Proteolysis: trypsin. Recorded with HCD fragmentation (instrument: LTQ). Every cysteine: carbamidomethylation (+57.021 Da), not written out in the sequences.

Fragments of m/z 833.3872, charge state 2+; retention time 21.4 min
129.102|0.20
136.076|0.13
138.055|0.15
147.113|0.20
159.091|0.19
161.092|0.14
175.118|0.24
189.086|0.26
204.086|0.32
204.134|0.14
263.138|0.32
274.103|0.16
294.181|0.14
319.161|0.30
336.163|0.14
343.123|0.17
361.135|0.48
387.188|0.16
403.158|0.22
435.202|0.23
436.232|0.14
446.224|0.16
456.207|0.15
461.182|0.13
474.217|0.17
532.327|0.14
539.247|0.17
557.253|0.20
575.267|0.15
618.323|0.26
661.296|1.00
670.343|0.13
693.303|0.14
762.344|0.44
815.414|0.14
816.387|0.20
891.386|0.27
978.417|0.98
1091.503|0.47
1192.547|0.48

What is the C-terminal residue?
Residue: lysine (K).

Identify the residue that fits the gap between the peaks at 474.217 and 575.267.
Difference 101.050, in line with threonine (T) (residue mass 101.048).

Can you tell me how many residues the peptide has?
15 residues.

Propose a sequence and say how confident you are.
STGDLTLSETPECQK (prob. 99%)

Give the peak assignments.
129.102 (y1-H2O) | 147.113 (y1) | 161.092 (a2) | 189.086 (b2) | 274.103 (int. TGD) | 343.123 (b4-H2O) | 361.135 (b4) | 387.188 (int. TGDL) | 435.202 (y3) | 446.224 (a5) | 456.207 (b5-H2O) | 474.217 (b5) | 557.253 (b6-H2O) | 575.267 (b6) | 661.296 (y5) | 670.343 (b7-H2O) | 762.344 (y6) | 891.386 (y7) | 978.417 (y8) | 1091.503 (y9) | 1192.547 (y10)

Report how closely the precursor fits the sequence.
The error is +2.1 ppm relative to the theoretical m/z of 833.3854.

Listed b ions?
b2, b4, b5 and b6.

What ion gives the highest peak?
The peak at m/z 661.296 is the ion y5, which here means the last 5 residues (PECQK), charge 1+.